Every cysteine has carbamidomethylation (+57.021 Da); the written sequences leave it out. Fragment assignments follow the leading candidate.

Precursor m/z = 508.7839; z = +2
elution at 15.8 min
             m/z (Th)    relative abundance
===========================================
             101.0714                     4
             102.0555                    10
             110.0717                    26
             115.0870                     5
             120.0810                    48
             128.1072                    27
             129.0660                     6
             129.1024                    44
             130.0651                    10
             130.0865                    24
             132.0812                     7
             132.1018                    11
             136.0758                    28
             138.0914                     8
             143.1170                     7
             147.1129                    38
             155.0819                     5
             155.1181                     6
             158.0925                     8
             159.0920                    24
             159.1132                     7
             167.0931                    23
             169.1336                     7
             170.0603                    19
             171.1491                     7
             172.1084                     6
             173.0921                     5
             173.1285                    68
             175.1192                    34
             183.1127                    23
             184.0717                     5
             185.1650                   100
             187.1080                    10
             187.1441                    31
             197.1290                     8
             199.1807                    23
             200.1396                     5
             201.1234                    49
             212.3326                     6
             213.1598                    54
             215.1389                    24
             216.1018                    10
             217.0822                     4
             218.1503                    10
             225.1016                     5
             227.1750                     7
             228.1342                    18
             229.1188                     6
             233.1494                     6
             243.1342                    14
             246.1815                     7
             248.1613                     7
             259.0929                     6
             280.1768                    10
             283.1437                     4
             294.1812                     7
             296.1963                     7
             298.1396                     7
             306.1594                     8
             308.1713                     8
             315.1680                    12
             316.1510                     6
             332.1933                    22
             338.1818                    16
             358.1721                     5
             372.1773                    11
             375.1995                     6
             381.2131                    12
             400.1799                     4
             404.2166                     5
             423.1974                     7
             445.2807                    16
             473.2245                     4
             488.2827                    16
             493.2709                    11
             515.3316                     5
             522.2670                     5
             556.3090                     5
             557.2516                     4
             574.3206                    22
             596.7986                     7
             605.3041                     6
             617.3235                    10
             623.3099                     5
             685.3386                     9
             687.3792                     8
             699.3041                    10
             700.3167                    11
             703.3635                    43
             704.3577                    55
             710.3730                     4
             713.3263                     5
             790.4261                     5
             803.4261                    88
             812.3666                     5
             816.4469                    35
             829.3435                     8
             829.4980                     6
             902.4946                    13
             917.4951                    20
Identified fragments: 147.11 (y1); 218.15 (y2); 332.19 (y3); 445.28 (y4); 574.32 (y5); 703.36 (y6); 816.45 (y7); 917.50 (y8); 201.12 (b2); 129.10 (y1-H2O); 130.09 (y1-NH3); 200.14 (y2-H2O); 315.17 (y3-NH3); 556.31 (y5-H2O); 183.11 (b2-H2O); 296.20 (b3-H2O); 173.13 (a2); 372.18 (internal-LEE); 473.22 (internal-TLEE); 102.06 (imm. E)
Best candidate: VTLEELNAK
Confidence in the match: very high
Modifications: none | Calculated monoisotopic mass: 1015.5550 Da | Explained intensity: 30% | Organism: Saccharomyces cerevisiae | Neutral mass: 1015.553 Da

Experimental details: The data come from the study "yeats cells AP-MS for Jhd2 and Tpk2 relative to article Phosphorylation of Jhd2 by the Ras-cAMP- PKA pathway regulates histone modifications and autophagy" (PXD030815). The sample originates from Saccharomyces cerevisiae. Conditions of this sample: material: affinity-purified protein complexes from cell lysate; medium: YPD rich medium; time: grown to OD600 1.0; extract: anti-FLAG or IgG bead affinity purification, on-bead trypsin digest. enzyme=trypsin. The peptide ions were fragmented by HCD; the mass spectrometer was Q Exactive HF.